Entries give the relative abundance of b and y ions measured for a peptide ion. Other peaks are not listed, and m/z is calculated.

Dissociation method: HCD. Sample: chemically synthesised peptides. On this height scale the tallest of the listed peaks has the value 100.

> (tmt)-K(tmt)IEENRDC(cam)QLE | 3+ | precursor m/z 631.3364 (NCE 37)
148.060: 100% y1
261.145: 38% y2
294.218: 88% b1++
350.760: 41% b2++
415.281: 82% b3++
479.802: 59% b4++
536.824: 52% b5++
549.234: 8% y4
587.428: 27% b1
614.874: 8% b6++
672.388: 42% b7++
752.403: 42% b8++
816.432: 35% b9++
820.362: 9% y6
934.405: 35% y7
1063.447: 15% y8
1192.490: 15% y9
1305.574: 21% y10

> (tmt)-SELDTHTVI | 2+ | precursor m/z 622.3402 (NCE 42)
231.170: 3% y2
317.202: 5% b1
446.245: 20% b2
456.735: 14% b6++
507.259: 10% b7++
556.793: 1% b8++
559.329: 10% b3
674.356: 100% b4
775.404: 59% b5
912.462: 1% b6

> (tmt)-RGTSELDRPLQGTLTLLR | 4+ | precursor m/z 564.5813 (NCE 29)
175.119: 100% y1
193.639: 15% b1++
272.674: 8% b3++
288.203: 8% y2
316.190: 15% b4++
380.711: 38% b5++
382.214: 38% b8+++
401.287: 23% y3
437.253: 15% b6++
452.260: 8% b10+++
494.767: 46% b7++
494.946: 15% b11+++
502.335: 69% y4
513.953: 15% b12+++
547.635: 38% b13+++
556.345: 8% y10++
572.817: 15% b8++
585.330: 46% b14+++
615.419: 38% y5
619.013: 92% b15+++
634.396: 46% y11++
656.707: 23% b16+++
691.909: 31% y12++
694.402: 15% b17+++
716.466: 15% y6
748.451: 54% y13++
773.488: 54% y7
856.489: 23% y15++
877.492: 15% b14++
901.547: 23% y8
907.013: 23% y16++
928.015: 46% b15++
984.557: 46% b16++
1111.683: 23% y10

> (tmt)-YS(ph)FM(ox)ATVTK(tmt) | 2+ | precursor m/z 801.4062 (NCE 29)
376.276: 96% y1
393.234: 100% b1
477.323: 75% y2
560.232: 36% b2
576.392: 45% y3
677.440: 49% y4
748.477: 63% y5
854.336: 13% b4
895.512: 11% y6
1042.580: 23% y7

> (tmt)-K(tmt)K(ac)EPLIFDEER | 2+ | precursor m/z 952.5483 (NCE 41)
175.119: 100% y1
304.162: 71% y2
433.204: 82% y3
548.231: 8% y4
548.860: 29% b5++
587.428: 34% b1
605.402: 3% b6++
695.299: 8% y5
736.450: 3% b8++
757.534: 14% b2
808.384: 4% y6
886.576: 18% b3
983.629: 6% b4
1018.520: 32% y8
1096.713: 6% b5
1147.563: 2% y9
1317.668: 4% y10
1471.892: 2% b8

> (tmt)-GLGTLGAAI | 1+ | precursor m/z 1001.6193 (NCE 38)
203.139: 5% y2
287.192: 45% b1
400.276: 42% b2
457.297: 58% b3
558.345: 100% b4
671.429: 49% b5
728.450: 78% b6
799.488: 44% b7
870.525: 21% b8

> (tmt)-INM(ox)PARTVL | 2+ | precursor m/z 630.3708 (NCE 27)
231.170: 4% y2
343.254: 52% b1
457.297: 13% b2
464.765: 42% b6++
515.289: 19% b7++
564.823: 100% b8++
604.333: 30% b3
656.409: 29% y6
772.422: 8% b5
803.444: 6% y7
917.487: 28% y8

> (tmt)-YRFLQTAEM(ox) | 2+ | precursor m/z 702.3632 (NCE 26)
166.053: 17% y1
295.096: 9% y2
366.133: 4% y3
467.181: 4% y4
469.276: 7% b5++
519.800: 10% b6++
549.335: 5% b2
555.319: 19% b7++
619.840: 100% b8++
809.487: 5% b4
937.546: 10% b5
1011.493: 3% y8
1038.593: 9% b6
1109.630: 16% b7
1238.673: 22% b8